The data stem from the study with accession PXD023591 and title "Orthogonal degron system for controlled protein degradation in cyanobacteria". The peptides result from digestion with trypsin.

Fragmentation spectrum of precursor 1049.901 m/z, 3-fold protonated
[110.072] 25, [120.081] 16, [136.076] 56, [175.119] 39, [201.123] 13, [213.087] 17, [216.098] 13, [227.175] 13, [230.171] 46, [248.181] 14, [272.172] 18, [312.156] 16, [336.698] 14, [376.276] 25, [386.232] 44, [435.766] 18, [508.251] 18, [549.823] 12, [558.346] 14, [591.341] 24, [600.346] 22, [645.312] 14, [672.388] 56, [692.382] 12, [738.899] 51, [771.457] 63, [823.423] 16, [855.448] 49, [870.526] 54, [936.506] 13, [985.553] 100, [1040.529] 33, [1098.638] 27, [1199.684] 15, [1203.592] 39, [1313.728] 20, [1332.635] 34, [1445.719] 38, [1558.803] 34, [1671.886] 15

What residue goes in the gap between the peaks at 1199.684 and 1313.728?
A gap of 114.044 fits asparagine (N), residue mass 114.043.

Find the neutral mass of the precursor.
3146.681 Da, the result of (m/z minus 1.00728) times 3.

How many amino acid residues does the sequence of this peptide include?
25 amino acid residues.

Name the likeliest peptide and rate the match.
(tmt)-TINNVVDITNYILLEYGQPLHAFDR
Estimated probability: 0.99
Alternative assignments: n/a

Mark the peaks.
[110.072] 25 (immonium H), [120.081] 16 (immonium F), [136.076] 56 (immonium Y), [175.119] 39 (y1), [201.123] 13 (none), [213.087] 17 (none), [216.098] 13 (TN internal), [227.175] 13 (IL internal), [230.171] 46 (tag ion), [248.181] 14 (none), [272.172] 18 (none), [312.156] 16 (none), [336.698] 14 (none), [376.276] 25 (none), [386.232] 44 (none), [435.766] 18 (none), [508.251] 18 (y4), [549.823] 12 (none), [558.346] 14 (b3), [591.341] 24 (none), [600.346] 22 (none), [645.312] 14 (y5), [672.388] 56 (b4), [692.382] 12 (none), [738.899] 51 (none), [771.457] 63 (b5), [823.423] 16 (none), [855.448] 49 (y7), [870.526] 54 (b6), [936.506] 13 (none), [985.553] 100 (b7), [1040.529] 33 (y9), [1098.638] 27 (b8), [1199.684] 15 (b9), [1203.592] 39 (y10), [1313.728] 20 (b10), [1332.635] 34 (y11), [1445.719] 38 (y12), [1558.803] 34 (y13), [1671.886] 15 (y14)